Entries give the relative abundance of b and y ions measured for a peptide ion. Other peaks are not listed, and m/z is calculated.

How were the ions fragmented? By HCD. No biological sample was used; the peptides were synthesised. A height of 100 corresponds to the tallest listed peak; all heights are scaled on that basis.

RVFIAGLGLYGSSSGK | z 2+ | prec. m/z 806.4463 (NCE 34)
927.577[100] b9
204.134[73] y2
814.493[73] b8
291.166[71] y3
147.113[54] y1
522.252[54] y6
378.198[48] y4
685.315[45] y7
1090.641[35] b10
465.230[27] y5
1147.662[26] b11
644.388[24] b6
757.472[24] b7
1465.780[23] b15
855.421[22] y9
1234.694[21] b12
587.366[20] b5
1321.726[18] b13
1025.526[16] y11
407.750[15] b8²⁺
1408.758[15] b14
1096.563[12] y12
516.329[9] b4
256.177[5] b2
574.335[4] b11²⁺

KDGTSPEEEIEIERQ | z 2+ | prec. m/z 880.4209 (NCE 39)
1271.611[100] y10
303.178[66] y2
545.304[58] y4
787.431[51] y6
916.473[44] y7
1045.516[44] y8
244.129[42] b2
674.347[35] y5
1358.643[31] y11
1174.559[27] y9
147.076[23] y1
432.220[19] y3
301.151[18] b3
1516.713[14] y13
489.230[10] b5
636.309[6] y10²⁺
402.198[5] b4
1328.622[5] b12

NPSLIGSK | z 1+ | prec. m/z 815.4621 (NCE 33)
404.250[100] y4
212.103[86] b2
412.219[86] b4
701.419[66] y7
291.166[59] y3
517.334[48] y5
147.113[41] y1
299.135[40] b3
525.303[40] b5
604.366[38] y6
582.325[17] b6
234.145[10] y2

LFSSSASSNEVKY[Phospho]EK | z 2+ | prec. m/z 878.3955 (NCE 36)
519.185[100] y3
647.280[99] y4
1163.498[87] y9
261.160[80] b2
746.348[66] y5
147.113[40] y1
661.287[24] y11²⁺
1076.466[23] y8
748.319[22] y13²⁺
704.803[19] y12²⁺
582.253[18] y9²⁺
1495.631[18] y13
276.155[17] y2
875.391[15] y6
1321.567[15] y11